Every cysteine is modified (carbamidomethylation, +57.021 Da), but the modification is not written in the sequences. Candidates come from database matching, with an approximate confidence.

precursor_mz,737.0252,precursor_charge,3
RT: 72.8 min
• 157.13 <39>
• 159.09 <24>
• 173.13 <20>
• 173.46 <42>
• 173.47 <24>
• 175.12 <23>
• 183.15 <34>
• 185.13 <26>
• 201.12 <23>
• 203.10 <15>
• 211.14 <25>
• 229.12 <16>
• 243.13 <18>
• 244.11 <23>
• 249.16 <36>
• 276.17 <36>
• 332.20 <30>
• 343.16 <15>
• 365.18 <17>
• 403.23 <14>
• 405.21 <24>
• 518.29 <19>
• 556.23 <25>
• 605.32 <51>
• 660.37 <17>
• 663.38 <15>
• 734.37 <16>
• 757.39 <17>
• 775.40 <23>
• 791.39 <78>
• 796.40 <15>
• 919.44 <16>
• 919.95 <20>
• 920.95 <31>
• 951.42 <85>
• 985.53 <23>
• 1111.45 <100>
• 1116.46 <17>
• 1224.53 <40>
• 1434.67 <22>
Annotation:
157.13	a2
173.13	int(VT-CO)
175.12	y1
183.15	int(PI-CO)
185.13	b2
201.12	int(VT)
211.14	int(PI)
243.13	int(LE)
276.17	y2
332.20	b3
343.16	int(AN(+0.98)GV)
403.23	b4
405.21	y3
518.29	y4
556.23	y9++
605.32	y5
734.37	y6
757.39	b8-H2O
775.40	b8
791.39	y7
951.42	y8
985.53	b10
1111.45	y9
1224.53	y10
1434.67	y12
Leading candidate: ALFAN(+0.98)GVTPIICCGESLETR (fairly confident)
Modifications: deamidation on N5
Elemental formula: C94H153N25O32S2
Monoisotopic mass: 2208.0555 Da
Error: -0.8 ppm
Matched intensity: 72%
Bonds covered: 14 of 19
Precursor neutral mass: 2208.054 Da

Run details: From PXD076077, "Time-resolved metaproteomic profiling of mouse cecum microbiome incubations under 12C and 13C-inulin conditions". Cleavage enzyme: trypsin. Mass spectrometer Orbitrap Fusion, fragmentation HCD.